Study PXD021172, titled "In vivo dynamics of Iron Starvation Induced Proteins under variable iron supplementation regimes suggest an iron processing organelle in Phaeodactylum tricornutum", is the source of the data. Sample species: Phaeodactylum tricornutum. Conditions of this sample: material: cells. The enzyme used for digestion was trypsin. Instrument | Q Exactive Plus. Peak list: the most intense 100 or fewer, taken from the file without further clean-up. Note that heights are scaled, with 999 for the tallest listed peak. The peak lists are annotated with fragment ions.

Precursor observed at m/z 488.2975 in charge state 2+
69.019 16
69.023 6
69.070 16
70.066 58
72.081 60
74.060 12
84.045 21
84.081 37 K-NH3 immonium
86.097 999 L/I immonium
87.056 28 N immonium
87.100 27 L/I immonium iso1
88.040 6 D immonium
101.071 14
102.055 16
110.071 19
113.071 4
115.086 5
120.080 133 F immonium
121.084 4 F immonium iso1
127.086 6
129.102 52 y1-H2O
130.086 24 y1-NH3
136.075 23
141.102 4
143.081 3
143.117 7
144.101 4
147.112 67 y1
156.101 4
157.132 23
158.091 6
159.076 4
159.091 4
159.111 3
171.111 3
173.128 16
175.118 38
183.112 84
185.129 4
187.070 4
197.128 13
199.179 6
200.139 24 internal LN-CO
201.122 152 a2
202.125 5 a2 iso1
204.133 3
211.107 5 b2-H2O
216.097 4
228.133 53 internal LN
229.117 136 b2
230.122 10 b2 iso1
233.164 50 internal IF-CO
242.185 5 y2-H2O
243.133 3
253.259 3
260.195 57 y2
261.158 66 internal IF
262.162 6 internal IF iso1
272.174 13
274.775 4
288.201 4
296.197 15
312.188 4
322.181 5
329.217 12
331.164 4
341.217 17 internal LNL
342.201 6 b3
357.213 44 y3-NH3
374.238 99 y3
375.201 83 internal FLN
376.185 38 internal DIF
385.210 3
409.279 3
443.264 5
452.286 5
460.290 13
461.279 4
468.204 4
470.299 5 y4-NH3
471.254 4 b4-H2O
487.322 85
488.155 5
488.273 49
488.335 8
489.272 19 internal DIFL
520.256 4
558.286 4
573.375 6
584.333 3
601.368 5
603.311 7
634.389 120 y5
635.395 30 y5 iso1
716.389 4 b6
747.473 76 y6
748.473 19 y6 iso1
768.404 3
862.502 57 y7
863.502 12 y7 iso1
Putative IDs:
* LDIFLNLK | secure
PTMs: none
Molecular formula: C47H78N10O12
Theoretical neutral mass: 974.5801 Da
Precursor error: +0.4 ppm
Matched intensity: 76%
Bonds covered: 6 of 7
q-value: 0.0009
Species: Phaeodactylum tricornutum
Measured neutral mass: 974.580 Da
Stretches of unproven order: F4-L5